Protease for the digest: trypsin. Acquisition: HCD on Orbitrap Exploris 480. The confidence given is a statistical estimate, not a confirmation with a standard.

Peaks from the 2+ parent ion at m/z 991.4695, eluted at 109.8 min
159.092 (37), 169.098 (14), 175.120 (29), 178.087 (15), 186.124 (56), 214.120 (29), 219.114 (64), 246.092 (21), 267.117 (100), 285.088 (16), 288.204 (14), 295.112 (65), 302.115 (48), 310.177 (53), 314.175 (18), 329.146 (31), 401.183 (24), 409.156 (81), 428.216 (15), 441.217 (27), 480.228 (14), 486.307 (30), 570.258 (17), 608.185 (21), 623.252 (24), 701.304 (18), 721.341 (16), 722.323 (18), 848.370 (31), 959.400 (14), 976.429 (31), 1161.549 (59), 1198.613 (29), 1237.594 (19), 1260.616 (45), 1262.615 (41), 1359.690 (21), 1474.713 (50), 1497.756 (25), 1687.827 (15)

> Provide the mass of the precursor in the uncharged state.
1980.924 Da, found by subtracting 1.00728 from the m/z and multiplying the difference by 2.

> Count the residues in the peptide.
15 residues in total.

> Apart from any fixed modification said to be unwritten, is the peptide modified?
Yes, this peptide has carbamidomethylation on K8.

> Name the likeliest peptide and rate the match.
{"YMNVDVVK[+57.0215]QFMEMYK": "90%"}

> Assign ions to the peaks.
m/z 310.177: y2
m/z 441.217: y3
m/z 570.258: y4
m/z 701.304: y5
m/z 848.370: y6
m/z 976.429: y7
m/z 1161.549: y8
m/z 1260.616: y9
m/z 1359.690: y10
m/z 1474.713: y11
m/z 1687.827: y13
m/z 295.112: b2
m/z 409.156: b3
m/z 623.252: b5
m/z 722.323: b6
m/z 959.400: y7-NH3
m/z 267.117: a2
m/z 186.124: int(NV-CO)
m/z 214.120: int(NV)
m/z 246.092: int(MN)
m/z 314.175: int(VDV)
m/z 329.146: int(NVD)
m/z 428.216: int(NVDV)